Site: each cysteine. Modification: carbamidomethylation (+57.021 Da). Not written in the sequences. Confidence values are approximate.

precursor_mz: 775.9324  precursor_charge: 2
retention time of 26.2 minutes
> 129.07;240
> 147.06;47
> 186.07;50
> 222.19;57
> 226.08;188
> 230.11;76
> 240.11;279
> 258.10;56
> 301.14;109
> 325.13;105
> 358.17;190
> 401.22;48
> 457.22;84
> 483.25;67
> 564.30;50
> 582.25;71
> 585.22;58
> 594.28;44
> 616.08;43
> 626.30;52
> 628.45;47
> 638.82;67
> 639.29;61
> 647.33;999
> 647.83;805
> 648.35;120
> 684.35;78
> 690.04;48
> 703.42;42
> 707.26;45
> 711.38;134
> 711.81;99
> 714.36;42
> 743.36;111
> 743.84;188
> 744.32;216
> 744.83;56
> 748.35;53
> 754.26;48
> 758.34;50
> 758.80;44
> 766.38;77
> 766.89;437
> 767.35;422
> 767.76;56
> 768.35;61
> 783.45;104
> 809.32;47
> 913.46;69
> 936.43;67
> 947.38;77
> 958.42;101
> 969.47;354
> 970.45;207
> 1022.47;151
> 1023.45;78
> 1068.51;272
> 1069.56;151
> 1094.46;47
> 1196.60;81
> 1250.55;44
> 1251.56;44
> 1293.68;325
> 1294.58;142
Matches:
#1 EKPQVGEVVQVGPGK 0.99
Molecular formula: C68H115N19O22
Calculated mass: 1549.8464 Da
Explained intensity: 57%
Observed mass: 1549.850 Da
Residues the ladder does not order: P13-G14
Ion assignments:
647.33	y(13)++
766.89	p-H2O++
969.47	y(10)
1293.68	y(13)
240.11	b(2)-H2O
1068.51	y(11)
129.07	y(1)-H2O
970.45	y(10) isotope
358.17	y(4)
1069.56	y(11) isotope
1294.58	y(13) isotope
711.38	y(14)++
301.14	y(3)
783.45	y(8)
457.22	y(5)
1196.60	y(12)
684.35	y(7)
766.38	y(8)-NH3
230.11	a(2)
582.25	b(5)
483.25	b(4)
639.29	b(6)
768.35	b(7)
585.22	y(6)
258.10	b(2)
564.30	b(5)-H2O
186.07	y(2)-H2O
1094.46	b(10)
147.06	y(1)
1250.55	b(12)

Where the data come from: The sample: organism: marine plankton community; material: filtered near-surface seawater particles. The digest was prepared with trypsin. The instrument used was Orbitrap Fusion. Fragment tolerance: 0.5 m/z.